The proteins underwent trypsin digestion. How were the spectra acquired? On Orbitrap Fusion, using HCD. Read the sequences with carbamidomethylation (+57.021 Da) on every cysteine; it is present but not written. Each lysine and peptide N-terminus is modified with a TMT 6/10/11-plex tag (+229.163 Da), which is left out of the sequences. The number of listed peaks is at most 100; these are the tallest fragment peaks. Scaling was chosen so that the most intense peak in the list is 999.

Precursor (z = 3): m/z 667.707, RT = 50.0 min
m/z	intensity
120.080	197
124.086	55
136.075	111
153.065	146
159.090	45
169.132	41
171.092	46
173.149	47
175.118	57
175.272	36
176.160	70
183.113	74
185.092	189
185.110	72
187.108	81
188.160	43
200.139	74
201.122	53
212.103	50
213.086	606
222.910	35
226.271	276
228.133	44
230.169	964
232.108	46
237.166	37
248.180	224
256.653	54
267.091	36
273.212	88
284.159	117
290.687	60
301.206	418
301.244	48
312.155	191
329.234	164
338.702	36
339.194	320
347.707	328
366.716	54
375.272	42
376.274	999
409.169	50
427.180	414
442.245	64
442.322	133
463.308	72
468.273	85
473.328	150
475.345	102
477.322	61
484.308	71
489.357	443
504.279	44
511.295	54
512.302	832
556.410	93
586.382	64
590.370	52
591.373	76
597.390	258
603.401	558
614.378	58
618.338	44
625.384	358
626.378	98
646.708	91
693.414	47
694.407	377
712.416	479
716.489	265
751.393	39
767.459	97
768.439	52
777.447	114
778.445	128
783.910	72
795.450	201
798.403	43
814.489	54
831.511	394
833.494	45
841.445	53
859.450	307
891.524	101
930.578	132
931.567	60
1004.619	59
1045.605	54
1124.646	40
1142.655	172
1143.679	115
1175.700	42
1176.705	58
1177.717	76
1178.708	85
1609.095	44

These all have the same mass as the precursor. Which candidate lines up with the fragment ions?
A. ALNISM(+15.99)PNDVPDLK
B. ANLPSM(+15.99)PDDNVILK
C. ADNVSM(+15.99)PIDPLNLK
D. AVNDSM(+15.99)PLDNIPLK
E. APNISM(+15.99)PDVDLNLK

E, which is APNISM(+15.99)PDVDLNLK. b and y ions matched: 3 for A, 9 for B, 5 for C, 3 for D and 13 for E.

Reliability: 99%
Assignments: [(376.27, "y(1)"), (230.17, "tag ion"), (512.30, "b(3)"), (213.09, "internal PD"), (603.40, "y(3)"), (712.42, "b(5)"), (489.36, "y(2)"), (301.21, "b(1)"), (427.18, "internal PDVD"), (831.51, "y(5)"), (694.41, "b(5)-H2O"), (625.38, "b(4)"), (859.45, "b(6)"), (716.49, "y(4)"), (597.39, "a(4)"), (795.45, "b(6)-CH4SO"), (312.16, "internal PDV"), (185.09, "internal PD-CO"), (1142.66, "y(8)"), (930.58, "y(6)"), (273.21, "a(1)"), (183.11, "internal IS-H2O"), (200.14, "internal NI-CO"), (484.31, "a(3)"), (1045.61, "y(7)"), (814.49, "y(5)-NH3"), (201.12, "internal IS"), (841.45, "b(6)-H2O"), (212.10, "internal PN"), (228.13, "internal NI"), (1124.65, "y(8)-H2O")]